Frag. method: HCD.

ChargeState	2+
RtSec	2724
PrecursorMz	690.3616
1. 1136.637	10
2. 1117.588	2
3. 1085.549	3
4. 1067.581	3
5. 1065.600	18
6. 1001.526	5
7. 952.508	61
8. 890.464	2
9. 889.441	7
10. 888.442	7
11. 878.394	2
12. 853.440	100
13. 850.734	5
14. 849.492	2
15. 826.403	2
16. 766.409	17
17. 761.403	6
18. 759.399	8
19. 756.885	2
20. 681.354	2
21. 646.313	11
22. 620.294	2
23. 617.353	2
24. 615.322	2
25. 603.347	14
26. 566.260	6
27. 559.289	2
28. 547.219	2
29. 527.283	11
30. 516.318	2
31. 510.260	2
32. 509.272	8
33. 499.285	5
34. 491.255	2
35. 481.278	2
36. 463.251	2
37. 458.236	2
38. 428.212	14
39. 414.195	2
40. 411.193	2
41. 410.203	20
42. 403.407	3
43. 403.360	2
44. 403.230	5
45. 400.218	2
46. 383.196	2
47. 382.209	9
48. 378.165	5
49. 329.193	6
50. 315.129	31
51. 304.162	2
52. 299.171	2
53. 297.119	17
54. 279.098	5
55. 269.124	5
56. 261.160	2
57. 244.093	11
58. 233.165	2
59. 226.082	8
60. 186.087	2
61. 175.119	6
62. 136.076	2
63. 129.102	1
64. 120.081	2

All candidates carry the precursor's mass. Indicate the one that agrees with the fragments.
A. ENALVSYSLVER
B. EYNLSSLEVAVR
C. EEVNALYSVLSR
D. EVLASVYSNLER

Selected: A, ENALVSYSLVER. The number of matched b and y ions is 14 for A, 1 for B, 1 for C and 2 for D.

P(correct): 0.99
Labelled peaks: immonium Y 136.076 | y1 175.119 | internal NA 186.087 | b2-H2O 226.082 | b2 244.093 | b3-H2O 297.119 | internal NAL 299.171 | y2 304.162 | b3 315.129 | a4 400.218 | y3 403.230 | b4-H2O 410.203 | b4-NH3 411.193 | b4 428.212 | y4-NH3 499.285 | b5-H2O 509.272 | b5-NH3 510.260 | y4 516.318 | b5 527.283 | y5 603.347 | parent-H2O²⁺ 681.354 | y6 766.409 | y7 853.440 | y8 952.508 | y9 1065.600 | y10 1136.637